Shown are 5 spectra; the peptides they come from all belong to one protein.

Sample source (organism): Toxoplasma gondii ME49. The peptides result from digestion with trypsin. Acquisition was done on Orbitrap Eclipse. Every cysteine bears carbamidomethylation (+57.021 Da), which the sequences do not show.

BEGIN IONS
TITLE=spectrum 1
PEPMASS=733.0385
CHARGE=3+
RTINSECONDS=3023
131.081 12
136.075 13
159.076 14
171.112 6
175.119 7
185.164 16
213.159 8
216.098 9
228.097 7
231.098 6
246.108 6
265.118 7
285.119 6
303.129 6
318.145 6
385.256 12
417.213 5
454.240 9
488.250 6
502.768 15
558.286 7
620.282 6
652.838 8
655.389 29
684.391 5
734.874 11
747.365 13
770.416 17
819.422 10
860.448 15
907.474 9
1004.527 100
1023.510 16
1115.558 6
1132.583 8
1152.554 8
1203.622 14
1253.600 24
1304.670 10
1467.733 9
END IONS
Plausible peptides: {"SASSQVAVYTAQPHDGGGVPLR": "confident, 99%"}
What each peak is:
175.119  y1
385.256  y3
655.389  y7
770.416  y8
907.474  y9
454.240  y9^2
1004.527  y10
502.768  y10^2
1132.583  y11
1203.622  y12
1304.670  y13
652.838  y13^2
1467.733  y14
819.422  y16^2
159.076  b2
246.108  b3
1115.558  y11-17
558.286  y11-17^2
860.448  y17-17^2
228.097  b3-18
131.081  a2
171.112  internal-VA
216.098  internal-SQ
265.118  internal-YT
285.119  internal-SSQ-18
303.129  internal-SSQ
136.075  imm Y

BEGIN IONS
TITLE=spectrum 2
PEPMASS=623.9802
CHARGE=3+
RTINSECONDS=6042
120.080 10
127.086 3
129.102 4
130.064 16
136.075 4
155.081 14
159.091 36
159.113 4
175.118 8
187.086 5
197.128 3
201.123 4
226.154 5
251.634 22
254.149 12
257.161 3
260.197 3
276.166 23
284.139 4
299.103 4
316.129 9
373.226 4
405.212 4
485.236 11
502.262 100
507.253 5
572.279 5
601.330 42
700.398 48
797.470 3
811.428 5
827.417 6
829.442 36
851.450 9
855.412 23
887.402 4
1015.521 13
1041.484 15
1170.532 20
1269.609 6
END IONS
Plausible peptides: {"GPVFGGGPWWEVVPETR": "confident, 99%"}
What each peak is:
175.118  y1
276.166  y2
405.212  y3
502.262  y4
251.634  y4^2
601.330  y5
700.398  y6
829.442  y7
1015.521  y8
155.081  b2
254.149  b3
572.279  b7
855.412  b9
1041.484  b10
1170.532  b11
1269.609  b12
485.236  y4-17
811.428  y7-18
127.086  a2
226.154  a3
827.417  a9
197.128  internal-PV
284.139  internal-PW
316.129  internal-WE
120.080  imm F
159.091  imm W

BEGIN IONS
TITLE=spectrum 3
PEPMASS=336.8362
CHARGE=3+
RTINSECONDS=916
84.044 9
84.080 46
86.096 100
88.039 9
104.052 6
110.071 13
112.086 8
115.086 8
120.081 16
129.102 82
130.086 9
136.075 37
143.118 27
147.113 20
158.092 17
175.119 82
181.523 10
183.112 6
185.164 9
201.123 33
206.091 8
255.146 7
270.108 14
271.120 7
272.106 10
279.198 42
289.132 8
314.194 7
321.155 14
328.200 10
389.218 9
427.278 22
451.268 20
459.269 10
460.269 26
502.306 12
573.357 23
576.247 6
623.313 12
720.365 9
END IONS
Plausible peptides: {"CKPGDLYR": "fairly confident, 95%"}
What each peak is:
175.119  y1
451.268  y3
623.313  y5
720.365  y6
289.132  b2
158.092  y1-17
321.155  y2-17
271.120  b2-18
272.106  b2-17
270.108  internal-PGD
84.080  imm K-17
86.096  imm L/I
88.039  imm D
112.086  imm R-17
136.075  imm Y

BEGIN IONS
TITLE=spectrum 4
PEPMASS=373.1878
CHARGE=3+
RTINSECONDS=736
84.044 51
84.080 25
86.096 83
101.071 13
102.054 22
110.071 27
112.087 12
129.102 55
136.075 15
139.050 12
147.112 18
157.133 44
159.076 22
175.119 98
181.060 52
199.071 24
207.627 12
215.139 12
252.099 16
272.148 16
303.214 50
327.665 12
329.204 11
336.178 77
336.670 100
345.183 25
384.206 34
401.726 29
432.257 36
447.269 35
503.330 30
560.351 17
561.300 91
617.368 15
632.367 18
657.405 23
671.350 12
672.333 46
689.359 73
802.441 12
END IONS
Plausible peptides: {"EDALQEEKR": "confident, 99%"}
What each peak is:
175.119  y1
303.214  y2
432.257  y3
561.300  y4
689.359  y5
345.183  y5^2
802.441  y6
401.726  y6^2
207.627  y3-18^2
272.148  y4-18^2
671.350  y5-18
672.333  y5-17
336.178  y5-18^2
336.670  y5-17^2
102.054  a1
84.044  imm E-18
84.080  imm K-17
86.096  imm L/I
101.071  imm Q
112.087  imm R-17

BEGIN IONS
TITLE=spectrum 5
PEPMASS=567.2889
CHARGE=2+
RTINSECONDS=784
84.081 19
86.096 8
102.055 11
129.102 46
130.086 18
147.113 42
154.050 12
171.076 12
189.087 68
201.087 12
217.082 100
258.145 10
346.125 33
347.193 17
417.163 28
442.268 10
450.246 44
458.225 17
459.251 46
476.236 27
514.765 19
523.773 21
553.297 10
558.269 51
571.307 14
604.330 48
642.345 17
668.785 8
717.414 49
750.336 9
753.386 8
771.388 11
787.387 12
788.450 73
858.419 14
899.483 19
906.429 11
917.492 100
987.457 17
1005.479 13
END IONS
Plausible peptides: {"SEEALKEAEK": "confident, 99%"}
What each peak is:
147.113  y1
347.193  y3
476.236  y4
604.330  y5
717.414  y6
788.450  y7
917.492  y8
459.251  y8^2
523.773  y9^2
217.082  b2
346.125  b3
417.163  b4
787.387  b7
858.419  b8
987.457  b9
129.102  y1-18
130.086  y1-17
258.145  y2-18
458.225  y4-18
899.483  y8-18
450.246  y8-18^2
514.765  y9-18^2
189.087  a2
201.087  internal-EA
442.268  internal-EALK
84.081  imm K-17
86.096  imm L/I
102.055  imm E

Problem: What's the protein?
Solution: Rhoptry protein ROP14 (ROP14, A0A125YXB1).

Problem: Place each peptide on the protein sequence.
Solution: CKPGDLYR (673-680), GPVFGGGPWWEVVPETR (758-774), SEEALKEAEK (936-945), EDALQEEKR (960-968), SASSQVAVYTAQPHDGGGVPLR (1028-1049).

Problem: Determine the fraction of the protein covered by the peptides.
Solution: Residue count: 66 covered of 1061 total (6%).